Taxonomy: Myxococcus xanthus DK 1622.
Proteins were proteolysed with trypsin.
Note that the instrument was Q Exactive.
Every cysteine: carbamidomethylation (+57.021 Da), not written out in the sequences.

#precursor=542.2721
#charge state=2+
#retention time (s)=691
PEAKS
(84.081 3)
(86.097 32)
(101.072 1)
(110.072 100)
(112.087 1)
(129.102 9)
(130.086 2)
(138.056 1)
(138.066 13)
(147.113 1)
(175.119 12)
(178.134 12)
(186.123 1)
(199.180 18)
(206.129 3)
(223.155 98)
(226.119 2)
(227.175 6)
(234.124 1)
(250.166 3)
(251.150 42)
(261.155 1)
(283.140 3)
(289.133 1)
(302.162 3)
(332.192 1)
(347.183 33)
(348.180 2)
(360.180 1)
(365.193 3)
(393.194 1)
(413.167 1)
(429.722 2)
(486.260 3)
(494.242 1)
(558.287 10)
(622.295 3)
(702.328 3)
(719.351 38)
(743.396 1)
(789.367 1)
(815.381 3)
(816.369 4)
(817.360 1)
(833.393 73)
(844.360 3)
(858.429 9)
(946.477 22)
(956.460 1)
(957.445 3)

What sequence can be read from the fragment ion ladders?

Neutral mass 1082.530 Da (precursor m/z 542.2721, 2+).

y series (read from the C-terminus; start 19.018, water plus a proton):
y1 175.119: +156.101 = R
y3 393.194: +218.075 = perhaps A + M(+15.99), or M + S (order unknown)
y4 494.242: +101.048 = T
y5 622.295: +128.053 = Q
y6 719.351: +97.056 = P
y7 833.393: +114.042 = N
y8 946.477: +113.084 = L/I
How far from the last y ion to MH+? 137.06 = H

We read the b series from the N-terminus, starting from a proton (1.007):
b2 251.150: +250.143 = perhaps H + L/I (order unknown)
b3 365.193: +114.043 = N

What the steps support is HLNPQT[218.075]R; they leave the rest open. L = Leu or Ile.

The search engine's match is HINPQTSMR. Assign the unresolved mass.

SM accounts for the 218.075 gap (calc. 218.073).
The whole peptide comes to 1082.529 Da, against 1082.530 measured.

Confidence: 99%
Peak annotations: imm L/I = 86.097, imm Q = 101.072, imm H = 110.072, imm R-NH3 = 112.087, y1 = 175.119, a2 = 223.155, internal PQ = 226.119, b2 = 251.150, y2-NH3 = 289.133, b3-H2O = 347.183, y6^2 = 360.180, b3 = 365.193, y3 = 393.194, y4 = 494.242, y5 = 622.295, y6-NH3 = 702.328, y6 = 719.351, y7-H2O = 815.381, y7-NH3 = 816.369, y7 = 833.393, y8 = 946.477